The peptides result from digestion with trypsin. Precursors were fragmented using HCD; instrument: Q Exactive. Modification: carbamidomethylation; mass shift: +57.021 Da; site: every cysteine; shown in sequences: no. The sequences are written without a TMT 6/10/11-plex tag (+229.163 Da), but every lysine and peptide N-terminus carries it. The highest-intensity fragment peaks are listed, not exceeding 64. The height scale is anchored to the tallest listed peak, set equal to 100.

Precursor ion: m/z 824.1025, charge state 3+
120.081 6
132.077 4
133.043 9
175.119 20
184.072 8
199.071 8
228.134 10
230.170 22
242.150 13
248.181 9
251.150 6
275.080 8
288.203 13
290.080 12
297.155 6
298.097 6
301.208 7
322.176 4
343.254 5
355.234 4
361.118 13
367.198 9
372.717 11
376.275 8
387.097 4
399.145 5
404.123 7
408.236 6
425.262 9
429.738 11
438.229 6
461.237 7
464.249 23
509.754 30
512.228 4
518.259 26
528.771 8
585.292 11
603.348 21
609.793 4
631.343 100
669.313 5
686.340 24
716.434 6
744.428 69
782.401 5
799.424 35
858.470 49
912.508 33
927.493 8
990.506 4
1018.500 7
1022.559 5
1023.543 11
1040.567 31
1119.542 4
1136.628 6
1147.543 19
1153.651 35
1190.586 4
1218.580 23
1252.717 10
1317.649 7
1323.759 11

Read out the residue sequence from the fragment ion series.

The precursor at m/z 824.1025, charge 3+, has a neutral mass of 2469.286 Da.

Start at 19.018 (water plus a proton) and follow the y series from the C-terminus:
y1 175.119: +156.101 = R
y2 288.203: +113.084 = L/I
y3 425.262: +137.059 = H
y4 585.292: +160.030 = C(+57.02)
y5 686.340: +101.048 = T
y6 799.424: +113.084 = L/I
y7 912.508: +113.084 = L/I
y8 1040.567: +128.059 = Q
y9 1153.651: +113.084 = L/I
y10 1252.717: +99.066 = V
y11 1323.759: +71.042 = A
The last y ion falls 1146.53 short of MH+, which corresponds to a gap of unknown composition

b ions read from the N-terminal end; the starting point is a proton (1.007):
b1 301.208: +300.201 = A with the terminal +229.16
b2 461.237: +160.029 = C(+57.02)
b3 518.259: +57.022 = G
b4 631.343: +113.084 = L/I
b5 744.428: +113.085 = L/I
b6 858.470: +114.042 = N
b7 1018.500: +160.030 = C(+57.02)
b8 1147.543: +129.043 = E
b9 1218.580: +71.037 = A
b10 1317.649: +99.069 = V

Assigned peptide ACGLLNCEAVLQLLTCHLR, theoretical mass 2469.286 Da. These steps cannot tell L from I.

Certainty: secure, 99%
Fragment matches: 631.343 -> b4; 744.428 -> b5; 858.470 -> b6; 1153.651 -> y9; 799.424 -> y6; 912.508 -> y7; 1040.567 -> y8; 518.259 -> b3; 686.340 -> y5; 1218.580 -> b9; 230.170 -> intact tag; 603.348 -> a4; 175.119 -> y1; 1147.543 -> b8; 288.203 -> y2; 361.118 -> int(CEA); 242.150 -> int(LQ); 290.080 -> int(CE); 1023.543 -> y8-NH3; 585.292 -> y4; 1323.759 -> y11; 1252.717 -> y10; 228.134 -> int(LN); 133.043 -> imm C(cam); 425.262 -> y3; 275.080 -> int(NC); 404.123 -> int(NCE); 461.237 -> b2; 1018.500 -> b7; 301.208 -> b1; 1317.649 -> b10; 408.236 -> y3-NH3; 1136.628 -> y9-NH3; 716.434 -> a5; 298.097 -> int(CH); 251.150 -> int(HL); 669.313 -> y5-NH3; 399.145 -> int(TCH); 1022.559 -> y8-H2O; 782.401 -> y6-NH3; 1190.586 -> a9; 1119.542 -> a8; 990.506 -> a7; 512.228 -> int(LTCH); 355.234 -> int(LQL)